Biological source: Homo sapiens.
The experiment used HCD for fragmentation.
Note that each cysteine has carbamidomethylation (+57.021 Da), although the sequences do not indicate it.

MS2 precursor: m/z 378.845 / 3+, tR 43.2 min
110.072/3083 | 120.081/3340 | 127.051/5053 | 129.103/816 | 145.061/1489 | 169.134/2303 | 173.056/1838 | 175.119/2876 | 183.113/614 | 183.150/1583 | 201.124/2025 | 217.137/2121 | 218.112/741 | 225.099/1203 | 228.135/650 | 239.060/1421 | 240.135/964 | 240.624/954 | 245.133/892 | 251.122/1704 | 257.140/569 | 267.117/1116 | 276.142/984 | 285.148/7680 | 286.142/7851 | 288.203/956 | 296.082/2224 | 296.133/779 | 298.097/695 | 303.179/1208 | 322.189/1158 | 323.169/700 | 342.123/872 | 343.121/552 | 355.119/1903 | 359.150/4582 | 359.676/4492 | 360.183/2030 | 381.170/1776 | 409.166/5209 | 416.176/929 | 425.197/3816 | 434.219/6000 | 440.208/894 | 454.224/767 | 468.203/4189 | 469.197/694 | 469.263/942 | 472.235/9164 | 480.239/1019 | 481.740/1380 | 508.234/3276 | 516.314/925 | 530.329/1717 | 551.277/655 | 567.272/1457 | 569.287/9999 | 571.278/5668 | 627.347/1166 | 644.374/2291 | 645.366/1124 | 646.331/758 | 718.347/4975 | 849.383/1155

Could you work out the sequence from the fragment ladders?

For the precursor at m/z 378.845 in charge state 3+, the neutral mass is 1133.513 Da.

Reading from the C-terminal end, the y series starts at water plus a proton (19.018):
y1 175.119: +156.101 = R
y2 303.179: +128.060 = Q
y3 434.219: +131.040 = M
y4 571.278: +137.059 = H
y5 718.347: +147.069 = F
y6 849.383: +131.036 = M
Spacing between the final y ion and MH+: 285.14 = possibly E + R, or V + W (order not shown)

From the N-terminus, the b series, with one proton (1.007) as its origin:
b2 173.056: +172.049 = possibly D + G (order not shown)
b3 286.142: +113.086 = L/I

What the steps support is [172.049 Da]LMFHMQR; they leave the rest open. Any L could be I.

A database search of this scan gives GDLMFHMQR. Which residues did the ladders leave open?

172.049: GD, 172.048 by calculation
Whole peptide: calculated 1133.511 Da, measured 1133.513.

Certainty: firm
Interpreted peaks: imm. H 110.07; imm. F 120.08; a2 145.06; b2 173.06; y1 175.12; b3 286.14; y2 303.18; y5 2+ 359.68; int MFH 416.18; y6 2+ 425.20; y3 434.22; y7 2+ 481.74; y4 571.28; y5 718.35; y6 849.38